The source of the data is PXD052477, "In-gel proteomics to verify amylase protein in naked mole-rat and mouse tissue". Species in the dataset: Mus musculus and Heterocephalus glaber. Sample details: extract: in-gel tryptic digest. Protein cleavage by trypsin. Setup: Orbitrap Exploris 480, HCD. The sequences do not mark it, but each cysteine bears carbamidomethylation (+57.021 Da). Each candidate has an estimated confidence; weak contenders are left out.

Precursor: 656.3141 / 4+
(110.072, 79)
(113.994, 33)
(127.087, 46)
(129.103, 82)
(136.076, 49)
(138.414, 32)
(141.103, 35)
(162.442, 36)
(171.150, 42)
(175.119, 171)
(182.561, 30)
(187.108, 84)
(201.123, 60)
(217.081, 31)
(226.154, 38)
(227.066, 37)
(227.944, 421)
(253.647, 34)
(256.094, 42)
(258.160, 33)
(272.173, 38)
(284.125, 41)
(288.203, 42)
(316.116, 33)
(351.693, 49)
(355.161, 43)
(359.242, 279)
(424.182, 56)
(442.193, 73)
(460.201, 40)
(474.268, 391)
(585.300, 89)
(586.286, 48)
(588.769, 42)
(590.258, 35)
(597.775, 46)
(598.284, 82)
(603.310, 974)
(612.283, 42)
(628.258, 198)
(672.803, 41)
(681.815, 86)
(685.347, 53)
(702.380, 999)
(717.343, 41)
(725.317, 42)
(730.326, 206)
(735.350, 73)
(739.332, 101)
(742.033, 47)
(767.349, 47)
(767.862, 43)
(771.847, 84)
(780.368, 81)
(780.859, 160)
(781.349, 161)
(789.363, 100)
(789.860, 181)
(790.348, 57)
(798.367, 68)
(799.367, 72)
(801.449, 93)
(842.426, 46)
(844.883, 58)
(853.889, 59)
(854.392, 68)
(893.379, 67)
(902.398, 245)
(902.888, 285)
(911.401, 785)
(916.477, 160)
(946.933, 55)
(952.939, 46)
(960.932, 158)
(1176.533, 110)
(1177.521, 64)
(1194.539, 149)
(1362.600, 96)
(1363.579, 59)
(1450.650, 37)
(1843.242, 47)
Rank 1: EGSVSPKEDGAHPADTQDVVEDALR, 99%
Modifications: none
Chemical formula: C108H172N32O44
Precursor mass error: +2.6 ppm
Explained intensity: 75%
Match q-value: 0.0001
Protein match: Thioredoxin-related transmembrane protein 4 (Tmx4, Q8C0L0)
Position in protein: 300-324
What each peak is:
  110.072 immonium H
  175.119 y1
  187.108 internal-SV
  217.081 internal-DT
  226.154 internal-PK
  256.094 b3-H2O
  284.125 internal-PAD
  288.203 y2
  316.116 internal-EDA
  351.693 y6²⁺
  355.161 b4-H2O
  359.242 y3
  442.193 b5-H2O
  460.201 b5
  474.268 y4
  585.300 y5-H2O
  586.286 y5-NH3
  588.769 b12-H2O²⁺
  597.775 b12²⁺
  598.284 internal-PKEDGA
  603.310 y5
  628.258 internal-PADTQD
  681.815 b14²⁺
  685.347 b7
  702.380 y6
  730.326 b15-H2O²⁺
  739.332 b15²⁺
  780.859 b16-H2O²⁺
  781.349 b16-NH3²⁺
  789.860 b16²⁺
  801.449 y7
  844.883 b17-H2O²⁺
  853.889 b17²⁺
  854.392 b17²⁺ isotope
  902.398 b18-H2O²⁺
  902.888 b18-NH3²⁺
  911.401 b18²⁺
  916.477 y8
  960.932 b19²⁺
  1176.533 b12-H2O
  1177.521 b12-NH3
  1194.539 b12